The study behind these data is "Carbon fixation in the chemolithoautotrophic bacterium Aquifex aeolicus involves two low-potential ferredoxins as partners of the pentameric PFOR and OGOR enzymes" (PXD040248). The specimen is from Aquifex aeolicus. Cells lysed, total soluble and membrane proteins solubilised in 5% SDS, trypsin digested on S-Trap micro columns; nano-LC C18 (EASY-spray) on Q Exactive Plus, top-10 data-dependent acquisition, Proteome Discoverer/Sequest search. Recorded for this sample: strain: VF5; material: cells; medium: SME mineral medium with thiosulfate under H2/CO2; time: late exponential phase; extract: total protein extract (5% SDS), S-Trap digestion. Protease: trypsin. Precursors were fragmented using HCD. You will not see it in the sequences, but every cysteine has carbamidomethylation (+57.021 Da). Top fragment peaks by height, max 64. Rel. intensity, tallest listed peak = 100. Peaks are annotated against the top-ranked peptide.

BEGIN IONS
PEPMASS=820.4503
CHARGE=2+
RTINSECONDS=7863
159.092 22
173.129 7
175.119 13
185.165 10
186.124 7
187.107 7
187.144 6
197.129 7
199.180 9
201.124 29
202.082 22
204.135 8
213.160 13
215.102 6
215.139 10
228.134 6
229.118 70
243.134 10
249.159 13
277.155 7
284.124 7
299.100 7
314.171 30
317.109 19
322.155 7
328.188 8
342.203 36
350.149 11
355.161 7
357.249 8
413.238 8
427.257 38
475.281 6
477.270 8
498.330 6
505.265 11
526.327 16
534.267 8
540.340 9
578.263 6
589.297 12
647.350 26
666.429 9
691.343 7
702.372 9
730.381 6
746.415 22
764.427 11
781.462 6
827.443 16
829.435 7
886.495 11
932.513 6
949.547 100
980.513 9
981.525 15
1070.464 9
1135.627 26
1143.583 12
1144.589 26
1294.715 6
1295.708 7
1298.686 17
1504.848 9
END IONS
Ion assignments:
- 204.14: y2
- 666.43: y6
- 781.46: y7
- 949.55: y9
- 475.28: y9^2
- 1135.63: y10
- 1298.69: y11
- 229.12: b2
- 342.20: b3
- 505.27: b4
- 691.34: b5
- 186.12: y2-H2O
- 187.11: y2-NH3
- 764.43: y7-NH3
- 932.51: y9-NH3
- 201.12: a2
- 477.27: a4
- 185.17: int LV-CO
- 213.16: int LV
- 215.14: int EI-CO
- 243.13: int EI
- 249.16: int IY-CO
- 277.16: int IY
- 284.12: int PAD
- 322.16: int YW-CO
- 350.15: int YW
- 534.27: int PADLH
- 647.35: int PADLHL
- 159.09: imm(W)
Putative IDs:
#1 VEIYWPADLHLVGK 90%
PTMs: none
Formula: C79H118N18O20
Mass error: +5.5 ppm
Share of listed intensity explained: 55%
Cleavages seen: 7 of 13
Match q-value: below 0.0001
Protein match: Methionine--tRNA ligase (metG, O67298)
Order not fixed by the main ion series: V1-E2, P6-A7, L9-V12, G13-K14
Probable co-eluting peptide: VGDTVMSISWEDAEAGKPLPEIKPGNAMPLK, 4+, precursor 820.92. Ions: y3 357.25, y8 827.44, y12 1294.72, y14 1504.85